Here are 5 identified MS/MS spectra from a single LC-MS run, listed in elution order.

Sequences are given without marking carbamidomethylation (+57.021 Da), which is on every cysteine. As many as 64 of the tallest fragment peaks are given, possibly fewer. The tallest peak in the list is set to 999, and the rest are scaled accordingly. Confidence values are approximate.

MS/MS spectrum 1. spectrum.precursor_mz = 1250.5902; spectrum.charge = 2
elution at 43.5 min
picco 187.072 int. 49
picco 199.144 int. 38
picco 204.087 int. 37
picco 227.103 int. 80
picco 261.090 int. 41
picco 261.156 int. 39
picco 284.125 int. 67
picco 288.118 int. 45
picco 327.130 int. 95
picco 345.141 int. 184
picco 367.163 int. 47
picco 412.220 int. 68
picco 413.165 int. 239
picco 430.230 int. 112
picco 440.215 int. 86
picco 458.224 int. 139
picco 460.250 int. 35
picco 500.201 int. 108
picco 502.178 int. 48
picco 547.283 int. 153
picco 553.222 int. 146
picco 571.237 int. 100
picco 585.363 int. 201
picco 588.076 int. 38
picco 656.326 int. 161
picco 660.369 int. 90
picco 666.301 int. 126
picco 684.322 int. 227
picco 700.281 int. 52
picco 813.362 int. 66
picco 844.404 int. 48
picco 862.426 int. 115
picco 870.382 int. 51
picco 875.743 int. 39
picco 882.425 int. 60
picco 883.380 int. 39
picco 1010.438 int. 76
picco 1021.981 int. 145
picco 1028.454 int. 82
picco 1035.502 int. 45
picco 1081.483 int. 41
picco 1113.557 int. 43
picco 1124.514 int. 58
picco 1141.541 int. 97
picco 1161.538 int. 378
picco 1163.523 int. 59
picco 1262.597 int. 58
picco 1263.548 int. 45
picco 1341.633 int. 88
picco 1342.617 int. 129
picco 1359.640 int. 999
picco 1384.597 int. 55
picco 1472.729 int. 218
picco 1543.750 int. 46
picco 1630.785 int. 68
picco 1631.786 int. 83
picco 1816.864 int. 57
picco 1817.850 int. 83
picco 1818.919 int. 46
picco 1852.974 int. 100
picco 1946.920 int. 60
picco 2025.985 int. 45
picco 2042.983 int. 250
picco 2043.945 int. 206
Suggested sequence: SAEGLPEGESALPTPSDSDISQANK
Confidence: 99%
Peaks accounted for:
picco 187.072 int. 49 int(EG)
picco 199.144 int. 38 n/a
picco 204.087 int. 37 n/a
picco 227.103 int. 80 int(PE)
picco 261.090 int. 41 n/a
picco 261.156 int. 39 y2
picco 284.125 int. 67 int(PEG)
picco 288.118 int. 45 b3
picco 327.130 int. 95 b4-H2O
picco 345.141 int. 184 b4
picco 367.163 int. 47 n/a
picco 412.220 int. 68 n/a
picco 413.165 int. 239 int(PEGE)
picco 430.230 int. 112 a5
picco 440.215 int. 86 b5-H2O
picco 458.224 int. 139 b5
picco 460.250 int. 35 y4
picco 500.201 int. 108 int(PEGES)
picco 502.178 int. 48 int(PSDSD)
picco 547.283 int. 153 y5
picco 553.222 int. 146 n/a
picco 571.237 int. 100 int(PEGESA)
picco 585.363 int. 201 n/a
picco 588.076 int. 38 n/a
picco 656.326 int. 161 a7
picco 660.369 int. 90 y6
picco 666.301 int. 126 b7-H2O
picco 684.322 int. 227 b7
picco 700.281 int. 52 n/a
picco 813.362 int. 66 n/a
picco 844.404 int. 48 n/a
picco 862.426 int. 115 y8
picco 870.382 int. 51 b9
picco 875.743 int. 39 n/a
picco 882.425 int. 60 n/a
picco 883.380 int. 39 n/a
picco 1010.438 int. 76 b11-H2O
picco 1021.981 int. 145 y20^2+
picco 1028.454 int. 82 b11
picco 1035.502 int. 45 n/a
picco 1081.483 int. 41 n/a
picco 1113.557 int. 43 n/a
picco 1124.514 int. 58 n/a
picco 1141.541 int. 97 b12
picco 1161.538 int. 378 y11
picco 1163.523 int. 59 n/a
picco 1262.597 int. 58 y12
picco 1263.548 int. 45 n/a
picco 1341.633 int. 88 y13-H2O
picco 1342.617 int. 129 y13-NH3
picco 1359.640 int. 999 y13
picco 1384.597 int. 55 n/a
picco 1472.729 int. 218 y14
picco 1543.750 int. 46 y15
picco 1630.785 int. 68 y16
picco 1631.786 int. 83 y16 isotope
picco 1816.864 int. 57 y18
picco 1817.850 int. 83 n/a
picco 1818.919 int. 46 n/a
picco 1852.974 int. 100 n/a
picco 1946.920 int. 60 n/a
picco 2025.985 int. 45 n/a
picco 2042.983 int. 250 n/a
picco 2043.945 int. 206 n/a

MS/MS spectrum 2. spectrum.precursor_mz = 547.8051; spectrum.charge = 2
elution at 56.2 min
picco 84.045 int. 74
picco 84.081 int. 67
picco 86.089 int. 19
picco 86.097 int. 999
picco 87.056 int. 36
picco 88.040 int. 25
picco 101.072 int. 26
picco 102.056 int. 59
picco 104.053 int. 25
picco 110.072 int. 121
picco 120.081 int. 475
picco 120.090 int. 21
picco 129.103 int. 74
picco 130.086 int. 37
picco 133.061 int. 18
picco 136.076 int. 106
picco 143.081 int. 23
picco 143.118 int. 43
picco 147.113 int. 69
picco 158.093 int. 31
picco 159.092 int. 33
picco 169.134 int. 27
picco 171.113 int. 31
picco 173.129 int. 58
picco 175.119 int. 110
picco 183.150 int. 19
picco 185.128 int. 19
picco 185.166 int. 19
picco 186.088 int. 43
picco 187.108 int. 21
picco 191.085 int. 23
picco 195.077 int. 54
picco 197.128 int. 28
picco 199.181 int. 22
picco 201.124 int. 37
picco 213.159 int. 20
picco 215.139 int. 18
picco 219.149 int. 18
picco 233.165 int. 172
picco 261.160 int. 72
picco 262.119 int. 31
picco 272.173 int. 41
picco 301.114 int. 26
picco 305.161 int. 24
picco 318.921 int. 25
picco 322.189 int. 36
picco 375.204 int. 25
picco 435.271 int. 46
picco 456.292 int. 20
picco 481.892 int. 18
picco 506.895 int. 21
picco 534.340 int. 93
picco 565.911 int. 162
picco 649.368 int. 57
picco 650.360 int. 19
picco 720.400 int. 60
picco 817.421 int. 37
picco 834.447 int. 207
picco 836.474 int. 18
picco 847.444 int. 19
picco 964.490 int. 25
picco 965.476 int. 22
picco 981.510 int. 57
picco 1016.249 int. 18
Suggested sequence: IFNADVIFR
Confidence: 99%
Peaks accounted for:
picco 84.045 int. 74 n/a
picco 84.081 int. 67 n/a
picco 86.089 int. 19 n/a
picco 86.097 int. 999 imm. L/I
picco 87.056 int. 36 imm. N
picco 88.040 int. 25 imm. D
picco 101.072 int. 26 n/a
picco 102.056 int. 59 n/a
picco 104.053 int. 25 n/a
picco 110.072 int. 121 n/a
picco 120.081 int. 475 imm. F
picco 120.090 int. 21 n/a
picco 129.103 int. 74 n/a
picco 130.086 int. 37 n/a
picco 133.061 int. 18 n/a
picco 136.076 int. 106 n/a
picco 143.081 int. 23 n/a
picco 143.118 int. 43 n/a
picco 147.113 int. 69 n/a
picco 158.093 int. 31 y1-NH3
picco 159.092 int. 33 n/a
picco 169.134 int. 27 n/a
picco 171.113 int. 31 n/a
picco 173.129 int. 58 n/a
picco 175.119 int. 110 y1
picco 183.150 int. 19 n/a
picco 185.128 int. 19 n/a
picco 185.166 int. 19 int(VI-CO)
picco 186.088 int. 43 int(NA)
picco 187.108 int. 21 n/a
picco 191.085 int. 23 n/a
picco 195.077 int. 54 n/a
picco 197.128 int. 28 n/a
picco 199.181 int. 22 n/a
picco 201.124 int. 37 n/a
picco 213.159 int. 20 int(VI)
picco 215.139 int. 18 n/a
picco 219.149 int. 18 n/a
picco 233.165 int. 172 a2
picco 261.160 int. 72 b2
picco 262.119 int. 31 int(FN)
picco 272.173 int. 41 n/a
picco 301.114 int. 26 int(NAD)
picco 305.161 int. 24 y2-NH3
picco 318.921 int. 25 n/a
picco 322.189 int. 36 y2
picco 375.204 int. 25 b3
picco 435.271 int. 46 y3
picco 456.292 int. 20 n/a
picco 481.892 int. 18 n/a
picco 506.895 int. 21 n/a
picco 534.340 int. 93 y4
picco 565.911 int. 162 n/a
picco 649.368 int. 57 y5
picco 650.360 int. 19 n/a
picco 720.400 int. 60 y6
picco 817.421 int. 37 y7-NH3
picco 834.447 int. 207 y7
picco 836.474 int. 18 n/a
picco 847.444 int. 19 n/a
picco 964.490 int. 25 y8-NH3
picco 965.476 int. 22 n/a
picco 981.510 int. 57 y8
picco 1016.249 int. 18 n/a

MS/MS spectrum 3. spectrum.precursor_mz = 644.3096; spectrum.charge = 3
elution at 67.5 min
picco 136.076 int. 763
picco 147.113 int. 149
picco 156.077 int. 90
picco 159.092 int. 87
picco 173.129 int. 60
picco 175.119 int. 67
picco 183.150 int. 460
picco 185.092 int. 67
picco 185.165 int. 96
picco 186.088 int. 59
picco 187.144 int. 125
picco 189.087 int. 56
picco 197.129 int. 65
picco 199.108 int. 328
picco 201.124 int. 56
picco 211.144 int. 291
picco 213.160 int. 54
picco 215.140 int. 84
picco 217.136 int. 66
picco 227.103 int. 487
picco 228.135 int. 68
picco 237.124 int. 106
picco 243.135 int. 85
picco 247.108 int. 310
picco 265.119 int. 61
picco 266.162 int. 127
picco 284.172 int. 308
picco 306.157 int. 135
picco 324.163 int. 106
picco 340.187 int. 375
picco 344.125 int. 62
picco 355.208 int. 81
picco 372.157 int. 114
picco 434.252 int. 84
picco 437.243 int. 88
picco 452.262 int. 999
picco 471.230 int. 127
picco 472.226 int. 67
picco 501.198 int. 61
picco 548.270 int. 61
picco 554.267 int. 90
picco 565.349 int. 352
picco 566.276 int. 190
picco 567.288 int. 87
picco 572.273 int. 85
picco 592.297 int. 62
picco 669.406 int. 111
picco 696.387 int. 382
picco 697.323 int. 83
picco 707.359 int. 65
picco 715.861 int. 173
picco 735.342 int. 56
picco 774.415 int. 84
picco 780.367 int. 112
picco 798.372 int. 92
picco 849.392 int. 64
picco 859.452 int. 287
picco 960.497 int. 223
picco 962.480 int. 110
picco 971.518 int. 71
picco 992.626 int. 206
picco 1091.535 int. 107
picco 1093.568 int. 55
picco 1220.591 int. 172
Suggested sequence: (-17.03)-QYPEPIEMTYMLPAHK
Confidence: 99%
Peaks accounted for:
picco 136.076 int. 763 imm. Y
picco 147.113 int. 149 y1
picco 156.077 int. 90 n/a
picco 159.092 int. 87 n/a
picco 173.129 int. 60 n/a
picco 175.119 int. 67 n/a
picco 183.150 int. 460 int(PI-CO)
picco 185.092 int. 67 n/a
picco 185.165 int. 96 n/a
picco 186.088 int. 59 n/a
picco 187.144 int. 125 n/a
picco 189.087 int. 56 n/a
picco 197.129 int. 65 n/a
picco 199.108 int. 328 int(PE-CO)
picco 201.124 int. 56 n/a
picco 211.144 int. 291 int(PI)
picco 213.160 int. 54 n/a
picco 215.140 int. 84 int(IE-CO)
picco 217.136 int. 66 n/a
picco 227.103 int. 487 int(PE)
picco 228.135 int. 68 n/a
picco 237.124 int. 106 int(TY-CO)
picco 243.135 int. 85 int(IE)
picco 247.108 int. 310 a2
picco 265.119 int. 61 int(TY)
picco 266.162 int. 127 y2-H2O
picco 284.172 int. 308 y2
picco 306.157 int. 135 int(PAH)
picco 324.163 int. 106 n/a
picco 340.187 int. 375 y6-NH3^2+
picco 344.125 int. 62 n/a
picco 355.208 int. 81 y3
picco 372.157 int. 114 b3
picco 434.252 int. 84 y4-H2O
picco 437.243 int. 88 int(PEPI)
picco 452.262 int. 999 y4
picco 471.230 int. 127 int(PIEM)
picco 472.226 int. 67 n/a
picco 501.198 int. 61 b4
picco 548.270 int. 61 n/a
picco 554.267 int. 90 n/a
picco 565.349 int. 352 y5
picco 566.276 int. 190 n/a
picco 567.288 int. 87 n/a
picco 572.273 int. 85 int(PIEMT)
picco 592.297 int. 62 n/a
picco 669.406 int. 111 n/a
picco 696.387 int. 382 y6
picco 697.323 int. 83 int(PEPIEM)
picco 707.359 int. 65 y12-NH3^2+
picco 715.861 int. 173 y12^2+
picco 735.342 int. 56 int(PIEMTY)
picco 774.415 int. 84 n/a
picco 780.367 int. 112 n/a
picco 798.372 int. 92 n/a
picco 849.392 int. 64 n/a
picco 859.452 int. 287 y7
picco 960.497 int. 223 y8
picco 962.480 int. 110 n/a
picco 971.518 int. 71 n/a
picco 992.626 int. 206 n/a
picco 1091.535 int. 107 y9
picco 1093.568 int. 55 n/a
picco 1220.591 int. 172 y10

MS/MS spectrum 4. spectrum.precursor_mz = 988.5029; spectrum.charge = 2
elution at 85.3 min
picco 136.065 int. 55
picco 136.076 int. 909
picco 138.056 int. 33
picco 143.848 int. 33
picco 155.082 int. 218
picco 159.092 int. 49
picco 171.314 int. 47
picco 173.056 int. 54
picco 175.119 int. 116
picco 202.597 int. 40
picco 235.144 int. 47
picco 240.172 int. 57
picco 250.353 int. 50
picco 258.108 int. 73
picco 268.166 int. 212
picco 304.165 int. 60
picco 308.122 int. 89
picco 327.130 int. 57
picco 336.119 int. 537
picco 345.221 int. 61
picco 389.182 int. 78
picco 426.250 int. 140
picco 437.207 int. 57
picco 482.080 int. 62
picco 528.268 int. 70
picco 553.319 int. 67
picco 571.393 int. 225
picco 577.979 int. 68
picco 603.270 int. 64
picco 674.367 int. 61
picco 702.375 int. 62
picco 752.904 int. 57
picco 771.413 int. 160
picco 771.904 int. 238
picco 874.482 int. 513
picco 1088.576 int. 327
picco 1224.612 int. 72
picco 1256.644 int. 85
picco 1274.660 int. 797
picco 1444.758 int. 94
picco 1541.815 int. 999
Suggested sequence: GDYVPGIWVDGMDILAVR
Confidence: 99%
Peaks accounted for:
picco 136.065 int. 55 n/a
picco 136.076 int. 909 imm. Y
picco 138.056 int. 33 n/a
picco 143.848 int. 33 n/a
picco 155.082 int. 218 int(PG)
picco 159.092 int. 49 imm. W
picco 171.314 int. 47 n/a
picco 173.056 int. 54 b2
picco 175.119 int. 116 y1
picco 202.597 int. 40 n/a
picco 235.144 int. 47 n/a
picco 240.172 int. 57 n/a
picco 250.353 int. 50 n/a
picco 258.108 int. 73 n/a
picco 268.166 int. 212 int(PGI)
picco 304.165 int. 60 n/a
picco 308.122 int. 89 a3
picco 327.130 int. 57 n/a
picco 336.119 int. 537 b3
picco 345.221 int. 61 y3
picco 389.182 int. 78 n/a
picco 426.250 int. 140 n/a
picco 437.207 int. 57 n/a
picco 482.080 int. 62 n/a
picco 528.268 int. 70 n/a
picco 553.319 int. 67 n/a
picco 571.393 int. 225 y5
picco 577.979 int. 68 n/a
picco 603.270 int. 64 n/a
picco 674.367 int. 61 n/a
picco 702.375 int. 62 n/a
picco 752.904 int. 57 n/a
picco 771.413 int. 160 y14^2+
picco 771.904 int. 238 n/a
picco 874.482 int. 513 y8
picco 1088.576 int. 327 y10
picco 1224.612 int. 72 n/a
picco 1256.644 int. 85 y11-H2O
picco 1274.660 int. 797 y11
picco 1444.758 int. 94 y13
picco 1541.815 int. 999 y14

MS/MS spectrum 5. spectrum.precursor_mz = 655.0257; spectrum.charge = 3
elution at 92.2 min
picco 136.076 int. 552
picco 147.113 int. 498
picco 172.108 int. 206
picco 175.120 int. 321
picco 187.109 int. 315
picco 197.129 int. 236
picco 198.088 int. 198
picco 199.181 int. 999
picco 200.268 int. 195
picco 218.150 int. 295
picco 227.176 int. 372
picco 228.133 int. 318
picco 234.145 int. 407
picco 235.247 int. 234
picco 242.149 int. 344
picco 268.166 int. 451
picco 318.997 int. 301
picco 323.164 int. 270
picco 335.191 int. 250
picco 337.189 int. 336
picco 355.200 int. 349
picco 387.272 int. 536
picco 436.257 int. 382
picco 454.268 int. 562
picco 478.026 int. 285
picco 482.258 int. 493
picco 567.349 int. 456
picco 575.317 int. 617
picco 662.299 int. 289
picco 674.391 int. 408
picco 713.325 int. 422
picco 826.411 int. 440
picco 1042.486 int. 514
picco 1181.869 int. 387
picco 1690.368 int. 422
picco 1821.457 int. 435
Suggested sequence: LLPGLSVIQSELCAFTSK
Confidence: 90%
Peaks accounted for:
picco 136.076 int. 552 n/a
picco 147.113 int. 498 y1
picco 172.108 int. 206 n/a
picco 175.120 int. 321 n/a
picco 187.109 int. 315 n/a
picco 197.129 int. 236 n/a
picco 198.088 int. 198 n/a
picco 199.181 int. 999 a2
picco 200.268 int. 195 n/a
picco 218.150 int. 295 n/a
picco 227.176 int. 372 b2
picco 228.133 int. 318 n/a
picco 234.145 int. 407 y2
picco 235.247 int. 234 n/a
picco 242.149 int. 344 n/a
picco 268.166 int. 451 int(LPG)
picco 318.997 int. 301 n/a
picco 323.164 int. 270 n/a
picco 335.191 int. 250 y3
picco 337.189 int. 336 n/a
picco 355.200 int. 349 int(PGLS)
picco 387.272 int. 536 n/a
picco 436.257 int. 382 n/a
picco 454.268 int. 562 int(PGLSV)
picco 478.026 int. 285 n/a
picco 482.258 int. 493 y4
picco 567.349 int. 456 int(PGLSVI)
picco 575.317 int. 617 n/a
picco 662.299 int. 289 n/a
picco 674.391 int. 408 n/a
picco 713.325 int. 422 y6
picco 826.411 int. 440 y7
picco 1042.486 int. 514 y9
picco 1181.869 int. 387 n/a
picco 1690.368 int. 422 n/a
picco 1821.457 int. 435 n/a

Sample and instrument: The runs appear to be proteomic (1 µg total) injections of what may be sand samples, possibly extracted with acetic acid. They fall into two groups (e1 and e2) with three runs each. Proteins were subjected to digestion with trypsin. Tandem mass spectra were obtained by HCD.